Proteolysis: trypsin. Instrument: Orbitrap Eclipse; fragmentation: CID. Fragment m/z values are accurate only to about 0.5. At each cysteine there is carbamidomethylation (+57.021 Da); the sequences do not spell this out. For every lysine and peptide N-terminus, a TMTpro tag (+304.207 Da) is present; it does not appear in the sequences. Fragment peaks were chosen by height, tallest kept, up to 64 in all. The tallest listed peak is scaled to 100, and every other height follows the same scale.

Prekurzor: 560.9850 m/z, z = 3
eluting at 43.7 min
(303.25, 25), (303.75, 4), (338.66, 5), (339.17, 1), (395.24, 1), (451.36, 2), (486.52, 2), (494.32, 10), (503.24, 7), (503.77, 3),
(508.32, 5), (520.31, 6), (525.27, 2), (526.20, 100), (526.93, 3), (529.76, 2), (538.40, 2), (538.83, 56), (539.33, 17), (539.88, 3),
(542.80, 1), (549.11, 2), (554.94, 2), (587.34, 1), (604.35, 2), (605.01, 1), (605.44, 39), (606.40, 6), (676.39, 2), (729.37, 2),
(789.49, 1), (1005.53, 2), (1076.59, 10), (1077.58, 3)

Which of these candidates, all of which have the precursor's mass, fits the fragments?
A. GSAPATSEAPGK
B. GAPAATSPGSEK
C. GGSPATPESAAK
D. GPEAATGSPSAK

A, GSAPATSEAPGK.

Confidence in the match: 0.99
Ions assigned:
m/z 451.36: y1
m/z 508.32: y2
m/z 605.44: y3
m/z 303.25: y3++
m/z 676.39: y4
m/z 338.66: y4++
m/z 520.31: b3
m/z 789.49: b6
m/z 1005.53: b8
m/z 503.24: b8++
m/z 1076.59: b9
m/z 538.83: b9++
m/z 494.32: b8-H2O++
m/z 606.40: y3 isotope
m/z 1077.58: b9 isotope